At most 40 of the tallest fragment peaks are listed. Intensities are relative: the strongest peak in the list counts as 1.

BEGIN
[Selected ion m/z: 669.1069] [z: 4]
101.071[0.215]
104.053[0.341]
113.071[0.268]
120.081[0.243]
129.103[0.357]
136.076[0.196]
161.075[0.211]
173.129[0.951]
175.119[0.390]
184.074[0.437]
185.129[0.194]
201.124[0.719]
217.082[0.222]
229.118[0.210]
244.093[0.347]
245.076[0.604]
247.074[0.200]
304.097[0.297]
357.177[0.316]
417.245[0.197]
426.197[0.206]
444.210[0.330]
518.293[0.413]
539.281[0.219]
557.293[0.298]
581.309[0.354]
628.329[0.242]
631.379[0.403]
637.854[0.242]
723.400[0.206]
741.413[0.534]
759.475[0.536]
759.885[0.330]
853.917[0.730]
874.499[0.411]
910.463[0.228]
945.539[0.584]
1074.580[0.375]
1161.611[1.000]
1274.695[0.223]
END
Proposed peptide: SLQDIIAILGMDELSEADKLTVE[Methyl]R [highly likely]
Modifications: methylation on E23
Monoisotopic mass: 2672.3942 Da
Matched intensity: 87%
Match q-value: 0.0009
From protein: ATP synthase subunit beta, mitochondrial (atp-2, P23704)
Position in protein: 421-444
Protein's organism: Neurospora crassa
Neutral mass: 2672.398 Da
Peak assignments:
* 101.07 = imm. Q
* 104.05 = imm. M
* 173.13 = a2
* 175.12 = y1
* 185.13 = internal IA
* 201.12 = b2
* 217.08 = internal SE
* 229.12 = internal DI
* 244.09 = internal QD
* 245.08 = internal DE
* 247.07 = internal MD
* 304.10 = internal GMD
* 357.18 = internal LQD
* 417.25 = y3
* 426.20 = b4-18
* 444.21 = b4
* 518.29 = y4
* 539.28 = b5-18
* 557.29 = b5
* 581.31 = y10(2+)
* 631.38 = y5
* 637.85 = y11(2+)
* 723.40 = b7-18
* 741.41 = b7
* 759.48 = y6
* 759.89 = y13(2+)
* 853.92 = y15(2+)
* 874.50 = y7
* 910.46 = y16(2+)
* 945.54 = y8
* 1074.58 = y9
* 1161.61 = y10
* 1274.70 = y11

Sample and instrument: organism=Neurospora crassa. Sample conditions: strain: FGSC 2489; genotype: wild type; medium: Vogel's salts, pre-grown on 2% sucrose; treatment: D-galacturonic acid + L-rhamnose; dose: 1 mM each; time: 2 minute. The peptides result from digestion with trypsin. These spectra were measured on Q Exactive.